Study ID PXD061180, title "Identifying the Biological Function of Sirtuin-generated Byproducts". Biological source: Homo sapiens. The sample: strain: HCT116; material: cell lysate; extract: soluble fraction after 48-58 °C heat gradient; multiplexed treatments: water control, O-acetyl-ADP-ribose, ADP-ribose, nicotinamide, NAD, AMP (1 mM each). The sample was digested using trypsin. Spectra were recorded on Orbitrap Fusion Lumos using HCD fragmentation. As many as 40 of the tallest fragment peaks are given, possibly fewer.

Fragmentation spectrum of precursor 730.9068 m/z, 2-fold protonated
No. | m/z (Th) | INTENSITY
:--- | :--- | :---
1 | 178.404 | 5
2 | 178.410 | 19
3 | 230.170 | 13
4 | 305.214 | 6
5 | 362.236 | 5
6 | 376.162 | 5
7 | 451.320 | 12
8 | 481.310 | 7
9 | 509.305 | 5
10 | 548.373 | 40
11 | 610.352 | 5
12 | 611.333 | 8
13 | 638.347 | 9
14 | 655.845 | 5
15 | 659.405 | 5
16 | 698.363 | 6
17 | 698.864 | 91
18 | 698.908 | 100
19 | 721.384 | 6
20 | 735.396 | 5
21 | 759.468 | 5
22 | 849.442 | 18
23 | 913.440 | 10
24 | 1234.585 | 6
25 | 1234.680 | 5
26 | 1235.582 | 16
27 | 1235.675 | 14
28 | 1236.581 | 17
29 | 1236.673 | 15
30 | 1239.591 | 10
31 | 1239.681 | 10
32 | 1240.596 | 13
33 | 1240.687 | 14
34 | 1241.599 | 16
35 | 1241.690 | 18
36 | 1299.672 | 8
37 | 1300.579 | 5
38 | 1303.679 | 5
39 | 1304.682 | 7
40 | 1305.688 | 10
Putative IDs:
* [TMTpro]-GFEM[Oxidation]QPK[TMTpro]	99%
PTMs: a TMTpro tag on the N-terminus, oxidation on M4 and a TMTpro tag on K7 | Error: +0.0 ppm | Share of listed intensity explained: 40% | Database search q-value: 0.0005 | Organism: Homo sapiens | Neutral mass: 1459.799 Da | Cleavage: one end was not made by the enzyme
Assigned peaks:
305.214  intact tag
362.236  b(1)+
451.320  y(1)+
481.310  a(2)+
509.305  b(2)+
548.373  y(2)+
610.352  a(3)+
638.347  b(3)+
659.405  y(3)-NH3+
698.908  precursor-CH4SO++
721.384  b(4)-CH4SO+
759.468  y(4)-CH4SO+
849.442  b(5)-CH4SO+
913.440  b(5)+